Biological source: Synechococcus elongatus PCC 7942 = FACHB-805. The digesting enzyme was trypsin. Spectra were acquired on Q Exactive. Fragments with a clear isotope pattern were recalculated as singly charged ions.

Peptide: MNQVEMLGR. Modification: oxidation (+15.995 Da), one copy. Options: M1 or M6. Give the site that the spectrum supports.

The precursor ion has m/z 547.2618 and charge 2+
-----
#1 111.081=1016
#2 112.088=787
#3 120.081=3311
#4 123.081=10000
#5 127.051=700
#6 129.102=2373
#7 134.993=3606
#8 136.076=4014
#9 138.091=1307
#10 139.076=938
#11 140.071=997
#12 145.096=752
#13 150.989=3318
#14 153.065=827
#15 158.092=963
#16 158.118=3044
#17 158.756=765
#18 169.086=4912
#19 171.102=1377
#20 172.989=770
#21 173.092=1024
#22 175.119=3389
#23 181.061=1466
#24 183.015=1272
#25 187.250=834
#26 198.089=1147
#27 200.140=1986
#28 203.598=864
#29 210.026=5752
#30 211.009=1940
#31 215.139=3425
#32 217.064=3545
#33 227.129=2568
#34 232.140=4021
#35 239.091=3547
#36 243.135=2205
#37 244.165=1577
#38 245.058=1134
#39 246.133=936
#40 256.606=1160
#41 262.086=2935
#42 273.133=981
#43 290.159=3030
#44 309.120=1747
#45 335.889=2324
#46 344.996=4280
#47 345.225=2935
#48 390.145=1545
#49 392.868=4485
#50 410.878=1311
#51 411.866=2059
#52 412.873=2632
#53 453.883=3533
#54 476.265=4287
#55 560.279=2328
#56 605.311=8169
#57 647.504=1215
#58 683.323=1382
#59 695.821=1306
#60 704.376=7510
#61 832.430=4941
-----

Site: M1. Peptide: M[Oxidation]NQVEMLGR. Modification at M1 explains y5 at 605.311, y6 at 704.376 and y7 at 832.430; modification at M6 does not.

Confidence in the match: 0.99
Peaks accounted for: 112.088 = imm. R-NH3, 158.092 = y1-NH3, 175.119 = y1, 198.089 = b2-CH4SO, 232.140 = y2, 245.058 = b2-NH3, 262.086 = b2, 345.225 = y3, 390.145 = b3, 476.265 = y4, 605.311 = y5, 704.376 = y6, 832.430 = y7